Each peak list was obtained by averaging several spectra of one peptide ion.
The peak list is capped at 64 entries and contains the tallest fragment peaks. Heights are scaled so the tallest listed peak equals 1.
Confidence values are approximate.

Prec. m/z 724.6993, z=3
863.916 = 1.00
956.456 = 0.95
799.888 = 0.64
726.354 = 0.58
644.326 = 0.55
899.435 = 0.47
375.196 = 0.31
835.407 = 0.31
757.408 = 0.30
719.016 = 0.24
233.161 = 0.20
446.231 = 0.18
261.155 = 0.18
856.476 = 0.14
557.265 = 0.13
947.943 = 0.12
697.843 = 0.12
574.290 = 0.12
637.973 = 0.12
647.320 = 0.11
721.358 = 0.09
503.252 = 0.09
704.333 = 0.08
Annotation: 644.326 (y6), 757.408 (y7), 856.476 (y8), 647.320 (y13++), 697.843 (y14++), 726.354 (y15++), 799.888 (y16++), 835.407 (y17++), 863.916 (y18++), 899.435 (y19++), 956.456 (y20++), 637.973 (y20+++), 261.155 (b2), 375.196 (b3), 446.231 (b4), 503.252 (b5), 574.290 (b6), 721.358 (b7), 947.943 (y20-NH3++), 557.265 (b6-NH3), 704.333 (b7-NH3), 233.161 (a2), 719.016 (precursor-NH3+++)
Leading candidate: FLNAGAFGTGADGHVLPAEATR
Certainty: very high
Chemical formula: C96H146N28O30
Cleavages seen: 11 of 21
Order not shown by the fragments: F1-L2, G10-H14, P17-R22

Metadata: Species sampled: Zea mays. Peptide fragmentation: CID.